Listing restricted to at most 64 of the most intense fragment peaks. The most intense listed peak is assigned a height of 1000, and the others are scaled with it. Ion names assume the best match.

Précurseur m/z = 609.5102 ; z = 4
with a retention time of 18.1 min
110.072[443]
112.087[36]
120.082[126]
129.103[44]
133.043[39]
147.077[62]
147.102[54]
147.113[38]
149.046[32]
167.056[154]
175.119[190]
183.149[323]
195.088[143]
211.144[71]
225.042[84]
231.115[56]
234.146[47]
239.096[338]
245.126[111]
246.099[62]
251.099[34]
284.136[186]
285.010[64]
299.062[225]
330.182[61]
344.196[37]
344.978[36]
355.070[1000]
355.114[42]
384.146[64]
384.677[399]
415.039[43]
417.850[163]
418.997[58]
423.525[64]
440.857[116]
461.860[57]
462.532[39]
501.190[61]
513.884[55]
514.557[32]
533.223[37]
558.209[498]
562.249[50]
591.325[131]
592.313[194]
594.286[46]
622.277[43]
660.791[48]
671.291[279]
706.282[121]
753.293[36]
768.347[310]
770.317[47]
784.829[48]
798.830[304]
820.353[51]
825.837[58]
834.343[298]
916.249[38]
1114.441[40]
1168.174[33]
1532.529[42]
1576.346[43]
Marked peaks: 147.077 is y1+, 284.136 is y2+, 501.190 is y4+, 251.099 is y4++, 558.209 is y5+, 671.291 is y6+, 768.347 is y7+, 384.677 is y7++, 195.088 is b2+, 355.114 is b3+, 562.249 is b9++, 417.850 is b10+++, 706.282 is b11++, 770.317 is b13++, 513.884 is b13+++, 798.830 is b14++, 834.343 is b15++, 825.837 is b15-NH3++, 183.149 is internal-PL-CO, 211.144 is internal-PL, 622.277 is internal-PLGGC(+57.02)H, 110.072 is immonium H, 133.043 is immonium C(cam)
ID: HGC(+57.02)KPYEHNQC(+57.02)AGGAPLGGC(+57.02)HQ 99%
Modifications: carbamidomethylation on C3, carbamidomethylation on C11 and carbamidomethylation on C20; Intensity explained: 50%; Protein match: Polygalacturonase inhibitor 1 (FOR1, Q8GT95); Location: 310-331; Protein's organism: Oryza sativa; Measured neutral mass: 2434.012 Da; Order not shown by the fragments: H1-G2, K4-N9, A12-G13, G19-C20

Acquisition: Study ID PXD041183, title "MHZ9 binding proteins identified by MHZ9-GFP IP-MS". The biological source of the sample is Oryza sativa. Protein cleavage by trypsin. Source instrument: Q Exactive.